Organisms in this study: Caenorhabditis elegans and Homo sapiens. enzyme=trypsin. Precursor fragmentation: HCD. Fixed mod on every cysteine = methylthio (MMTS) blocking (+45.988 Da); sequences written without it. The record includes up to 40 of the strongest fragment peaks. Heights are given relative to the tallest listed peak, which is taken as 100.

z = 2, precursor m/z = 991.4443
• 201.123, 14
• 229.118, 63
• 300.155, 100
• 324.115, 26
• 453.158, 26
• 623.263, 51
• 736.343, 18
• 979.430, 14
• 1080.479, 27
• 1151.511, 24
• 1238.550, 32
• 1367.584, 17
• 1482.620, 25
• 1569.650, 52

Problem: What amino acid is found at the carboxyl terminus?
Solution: Arginine, i.e. R.

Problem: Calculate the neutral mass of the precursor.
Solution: 1980.874 Da, calculated as (m/z − 1.00728) × 2.

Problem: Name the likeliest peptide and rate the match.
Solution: IDALSDESATNEIGIECR (confidence 99%)

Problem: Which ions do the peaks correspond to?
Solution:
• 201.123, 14 a2
• 229.118, 63 b2
• 300.155, 100 b3
• 324.115, 26 y2
• 453.158, 26 y3
• 623.263, 51 y5
• 736.343, 18 y6
• 979.430, 14 y8
• 1080.479, 27 y9
• 1151.511, 24 y10
• 1238.550, 32 y11
• 1367.584, 17 y12
• 1482.620, 25 y13
• 1569.650, 52 y14

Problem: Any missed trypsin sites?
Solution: No.

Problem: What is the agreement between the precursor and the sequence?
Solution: Calculated m/z 991.4457 implies an error of -1.4 ppm.